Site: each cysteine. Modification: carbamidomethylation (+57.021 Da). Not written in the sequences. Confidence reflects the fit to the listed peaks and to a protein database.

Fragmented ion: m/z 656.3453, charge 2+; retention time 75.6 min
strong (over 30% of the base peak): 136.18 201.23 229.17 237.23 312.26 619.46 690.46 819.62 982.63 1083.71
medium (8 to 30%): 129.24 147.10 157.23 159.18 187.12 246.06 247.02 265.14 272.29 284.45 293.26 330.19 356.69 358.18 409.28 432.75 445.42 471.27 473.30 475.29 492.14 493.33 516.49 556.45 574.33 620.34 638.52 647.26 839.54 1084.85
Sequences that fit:
1) DLTYEAPLYVK (very high, 99%)
Mods: none | Formula: C62H94N12O19 | Error: +0.2 ppm | Intensity explained: 65% | Backbone bonds with an ion: 7 of 10 | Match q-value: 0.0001 | Taxon: Deinococcus radiodurans | Precursor neutral mass: 1310.676 Da | Order not shown by the fragments: D1-L2, P7-L8, Y9-V10
Identified fragments: {"147.10": "y1", "409.28": "y3", "619.46": "y5", "690.46": "y6", "819.62": "y7", "982.63": "y8", "492.14": "y8++", "1083.71": "y9", "229.17": "b2", "330.19": "b3", "493.33": "b4", "129.24": "y1-H2O", "312.26": "b3-H2O", "475.29": "b4-H2O", "201.23": "a2", "647.26": "prec-H2O++", "136.18": "immonium Y", "620.34": "y5 M+1", "1084.85": "y9 M+1"}

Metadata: Enzyme used for proteolysis: trypsin. Fragmentation | HCD. The fragment scans are low resolution (about ±0.5 m/z).